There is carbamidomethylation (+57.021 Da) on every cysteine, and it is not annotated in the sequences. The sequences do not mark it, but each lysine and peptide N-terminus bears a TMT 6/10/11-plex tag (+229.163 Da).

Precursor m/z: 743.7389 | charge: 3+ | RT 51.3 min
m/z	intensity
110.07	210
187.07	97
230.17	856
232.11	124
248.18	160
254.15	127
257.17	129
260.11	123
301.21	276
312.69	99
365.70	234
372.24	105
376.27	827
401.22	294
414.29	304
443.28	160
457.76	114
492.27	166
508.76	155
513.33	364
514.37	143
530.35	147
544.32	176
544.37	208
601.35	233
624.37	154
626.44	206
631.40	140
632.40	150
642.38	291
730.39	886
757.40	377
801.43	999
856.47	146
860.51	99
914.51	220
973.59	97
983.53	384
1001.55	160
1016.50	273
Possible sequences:
  AAATGEALSLVCVDEHK | high
Error: +3.2 ppm
Intensity explained: 72%
Matched peaks: 110.07 imm. H; 187.07 int. GE; 230.17 whole tag; 232.11 int. VC-CO; 257.17 y2++; 260.11 int. VC; 301.21 b1; 312.69 y3-H2O++; 372.24 b2; 376.27 y1; 443.28 b3; 508.76 y6++; 544.32 b4; 601.35 b5; 624.37 y3-H2O; 642.38 y3; 730.39 b6; 757.40 y4; 801.43 b7; 856.47 y5; 914.51 b8; 983.53 b9-H2O; 1001.55 b9; 1016.50 y6

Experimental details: enzyme=trypsin.